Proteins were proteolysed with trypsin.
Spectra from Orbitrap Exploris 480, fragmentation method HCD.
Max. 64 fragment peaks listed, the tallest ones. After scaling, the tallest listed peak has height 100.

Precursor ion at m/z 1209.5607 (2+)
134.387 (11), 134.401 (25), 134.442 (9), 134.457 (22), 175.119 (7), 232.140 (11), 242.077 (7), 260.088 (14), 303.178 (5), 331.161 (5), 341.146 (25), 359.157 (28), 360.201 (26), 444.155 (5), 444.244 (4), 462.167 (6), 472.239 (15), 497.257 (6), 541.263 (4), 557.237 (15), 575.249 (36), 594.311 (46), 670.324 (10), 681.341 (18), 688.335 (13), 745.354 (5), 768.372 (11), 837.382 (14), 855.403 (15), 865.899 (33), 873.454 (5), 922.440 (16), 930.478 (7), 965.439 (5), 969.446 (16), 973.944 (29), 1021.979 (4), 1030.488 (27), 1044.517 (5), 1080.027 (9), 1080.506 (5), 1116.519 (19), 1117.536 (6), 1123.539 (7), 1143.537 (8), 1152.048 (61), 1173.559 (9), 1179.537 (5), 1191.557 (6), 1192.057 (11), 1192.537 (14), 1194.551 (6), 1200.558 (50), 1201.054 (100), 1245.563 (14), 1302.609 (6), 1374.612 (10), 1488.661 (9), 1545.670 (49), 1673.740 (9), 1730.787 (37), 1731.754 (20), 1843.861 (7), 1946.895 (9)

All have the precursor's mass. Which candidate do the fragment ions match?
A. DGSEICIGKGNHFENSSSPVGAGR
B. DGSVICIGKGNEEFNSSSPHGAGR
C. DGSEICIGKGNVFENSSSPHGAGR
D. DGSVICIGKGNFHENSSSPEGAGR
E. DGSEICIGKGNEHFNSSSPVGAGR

B, DGSVICIGKGNEEFNSSSPHGAGR. b and y ion matches: 8 for A, 37 for B, 16 for C, 29 for D and 8 for E.

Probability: 99%
Explained peaks: 1201.054 -> p-NH3++, 1152.048 -> y23++, 1200.558 -> p-H2O++, 1545.670 -> y15, 594.311 -> y6, 1730.787 -> y17, 575.249 -> b6, 865.899 -> y17++, 973.944 -> y19++, 359.157 -> b4, 1030.488 -> y20++, 360.201 -> y4, 341.146 -> b4-H2O, 1116.519 -> y11, 681.341 -> y7, 969.446 -> y10, 922.440 -> y18++, 472.239 -> b5, 557.237 -> b6-H2O, 855.403 -> y9, 1245.563 -> y12, 260.088 -> b3, 837.382 -> y16++, 688.335 -> b7, 768.372 -> y8, 232.140 -> y2, 1374.612 -> y13, 670.324 -> b7-H2O, 1080.027 -> y21++, 1488.661 -> y14, 1946.895 -> y19, 1173.559 -> b12, 1143.537 -> y23-NH3++, 930.478 -> b10, 1123.539 -> y22++, 242.077 -> b3-H2O, 1843.861 -> y18, 175.119 -> y1, 1302.609 -> b13, 497.257 -> y5, 873.454 -> b9, 303.178 -> y3, 1044.517 -> b11, 331.161 -> a4, 965.439 -> y19-NH3++, 745.354 -> b8, 444.244 -> a5, 1021.979 -> y20-NH3++